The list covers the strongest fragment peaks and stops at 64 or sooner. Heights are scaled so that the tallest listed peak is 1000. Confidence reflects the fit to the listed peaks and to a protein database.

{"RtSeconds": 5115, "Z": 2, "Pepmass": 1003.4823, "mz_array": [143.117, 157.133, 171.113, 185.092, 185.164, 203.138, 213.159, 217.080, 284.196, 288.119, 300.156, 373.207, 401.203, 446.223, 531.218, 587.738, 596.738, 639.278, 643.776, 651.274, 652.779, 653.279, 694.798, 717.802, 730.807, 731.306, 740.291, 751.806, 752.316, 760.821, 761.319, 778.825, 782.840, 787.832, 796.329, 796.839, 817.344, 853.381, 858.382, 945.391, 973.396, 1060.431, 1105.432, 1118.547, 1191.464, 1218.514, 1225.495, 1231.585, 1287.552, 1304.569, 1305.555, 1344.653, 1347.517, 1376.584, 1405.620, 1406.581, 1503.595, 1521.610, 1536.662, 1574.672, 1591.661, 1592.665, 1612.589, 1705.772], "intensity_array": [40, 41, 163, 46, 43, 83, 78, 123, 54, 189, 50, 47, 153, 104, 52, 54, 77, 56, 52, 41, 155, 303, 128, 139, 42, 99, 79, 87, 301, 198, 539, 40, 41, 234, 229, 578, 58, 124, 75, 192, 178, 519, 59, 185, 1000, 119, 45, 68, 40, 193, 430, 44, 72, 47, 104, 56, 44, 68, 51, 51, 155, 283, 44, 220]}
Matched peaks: 143.117: int. VA-CO; 171.113: int. VA; 185.092: b2; 185.164: int. IV-CO; 203.138: y2; 213.159: int. IV; 217.080: int. TD; 284.196: y3-H2O; 288.119: int. TDA; 300.156: int. DAI; 401.203: int. ITDA; 587.738: b11-NH3(2+); 643.776: b12-H2O(2+); 652.779: b12(2+); 694.798: b13-NH3(2+); 751.806: b14-H2O(2+); 752.316: b14-NH3(2+); 760.821: b14(2+); 787.832: b15-NH3(2+); 796.329: b15(2+); 817.344: b8; 945.391: b9; 1060.431: b10; 1191.464: b11; 1287.552: b12-NH3; 1304.569: b12; 1405.620: b13; 1503.595: b14-NH3; 1574.672: b15-NH3; 1591.661: b15; 1592.665: b15 13C
Hits:
- SPSTHGSYQDMITDAIVAL (99%)
Formula: C86H136N22O31S
Calculated monoisotopic mass: 2004.9463 Da
Backbone bonds with an ion: 10 of 18
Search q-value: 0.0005
Specificity: one end was not made by the enzyme
Residues whose order the peaks leave open: S1-P2, S3-Y8, I16-V17, A18-L19

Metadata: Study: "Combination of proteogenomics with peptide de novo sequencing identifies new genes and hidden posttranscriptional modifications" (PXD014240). Species sampled: Sordaria macrospora. Sample details: strain: R19027 (wild type); genotype: wild type; genome: PRJNA391581; material: mycelium; time: 7 days; medium: BMM liquid medium; method: trypsin digestion, pH 8. Proteins were proteolysed with trypsin.